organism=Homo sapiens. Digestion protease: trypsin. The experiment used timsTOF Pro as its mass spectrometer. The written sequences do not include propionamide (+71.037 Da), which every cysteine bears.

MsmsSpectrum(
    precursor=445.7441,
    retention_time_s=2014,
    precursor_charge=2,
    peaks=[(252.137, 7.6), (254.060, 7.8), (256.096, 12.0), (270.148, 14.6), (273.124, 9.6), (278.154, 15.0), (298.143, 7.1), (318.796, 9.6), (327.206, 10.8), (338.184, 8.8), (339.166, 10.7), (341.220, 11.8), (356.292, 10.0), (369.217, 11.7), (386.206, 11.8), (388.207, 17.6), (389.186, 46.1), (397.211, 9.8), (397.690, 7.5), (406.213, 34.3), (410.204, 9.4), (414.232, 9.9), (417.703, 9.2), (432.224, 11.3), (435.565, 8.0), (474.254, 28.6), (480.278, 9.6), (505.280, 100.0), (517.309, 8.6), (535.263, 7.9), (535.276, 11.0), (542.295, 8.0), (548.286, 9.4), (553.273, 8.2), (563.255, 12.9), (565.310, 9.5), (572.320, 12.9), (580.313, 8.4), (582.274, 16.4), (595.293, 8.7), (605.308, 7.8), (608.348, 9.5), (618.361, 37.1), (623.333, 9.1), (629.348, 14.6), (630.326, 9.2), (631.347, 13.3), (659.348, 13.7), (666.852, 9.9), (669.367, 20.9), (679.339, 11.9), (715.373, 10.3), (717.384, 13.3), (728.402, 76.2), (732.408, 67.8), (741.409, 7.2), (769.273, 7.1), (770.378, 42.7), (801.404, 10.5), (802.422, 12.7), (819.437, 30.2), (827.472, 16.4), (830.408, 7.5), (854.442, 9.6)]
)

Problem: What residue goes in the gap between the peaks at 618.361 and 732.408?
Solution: They sit 114.047 apart, and that matches asparagine (N) (residue mass 114.043).

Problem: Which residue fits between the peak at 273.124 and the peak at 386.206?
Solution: Delta = 113.082; match: leucine or isoleucine (L/I) (residue mass 113.084).

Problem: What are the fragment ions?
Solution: y2 278.154; y3 406.213; y4 505.280; y5 618.361; y6 732.408; y7 819.437; b3 273.124; b4 386.206; y3-NH3 389.186; y6-NH3 715.373; y7-NH3 802.422; b3-NH3 256.096; internal IVQ 341.220

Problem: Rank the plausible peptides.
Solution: ASNIVQMK
ID confidence: 99%
Other possibilities: none close

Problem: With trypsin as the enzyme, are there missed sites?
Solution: Missed sites: 0.

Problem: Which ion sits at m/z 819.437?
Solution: That peak, m/z 819.437, is y7: the last 7 residues (SNIVQMK), charge 1+.

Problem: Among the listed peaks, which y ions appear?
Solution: y2, y3, y4, y5, y6 and y7.

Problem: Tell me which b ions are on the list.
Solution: b3 and b4.